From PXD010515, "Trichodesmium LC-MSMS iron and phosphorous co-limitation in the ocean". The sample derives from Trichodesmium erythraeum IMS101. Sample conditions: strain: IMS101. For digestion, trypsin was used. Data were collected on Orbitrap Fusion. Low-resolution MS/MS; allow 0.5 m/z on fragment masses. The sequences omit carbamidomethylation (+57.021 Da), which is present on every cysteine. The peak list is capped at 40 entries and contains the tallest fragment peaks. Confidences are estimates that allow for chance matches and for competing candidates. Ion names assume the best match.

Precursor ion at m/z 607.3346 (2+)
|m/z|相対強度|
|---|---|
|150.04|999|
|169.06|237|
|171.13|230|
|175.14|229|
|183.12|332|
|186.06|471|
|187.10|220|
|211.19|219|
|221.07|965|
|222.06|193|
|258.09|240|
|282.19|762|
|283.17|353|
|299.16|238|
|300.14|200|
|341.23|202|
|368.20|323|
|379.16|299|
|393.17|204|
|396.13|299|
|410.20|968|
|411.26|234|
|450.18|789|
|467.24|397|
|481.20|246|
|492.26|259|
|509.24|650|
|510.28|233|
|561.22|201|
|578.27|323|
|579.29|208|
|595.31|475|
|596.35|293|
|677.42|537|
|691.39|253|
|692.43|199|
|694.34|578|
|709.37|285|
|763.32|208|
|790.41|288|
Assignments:
150.04 y1
169.06 b2-NH3
186.06 b2
221.07 y2
368.20 a4
379.16 b4-NH3
396.13 b4
450.18 b5-NH3
467.24 b5
578.27 b6-NH3
595.31 b6
694.34 b7
790.41 b8-NH3
Ranked matches:
  ANPLAQVLSVAM (prob. 99%)
Mods: none | Chemical formula: C53H92N14O16S | Theoretical neutral mass: 1212.6536 Da | Explained intensity: 43% | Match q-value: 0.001 | From protein: 3-isopropylmalate dehydrogenase (leuB, Q10WI3) | Species: Trichodesmium erythraeum | Neutral mass: 1212.655 Da | Order not fixed by the main ion series: A1-N2, P3-L4, L8-V10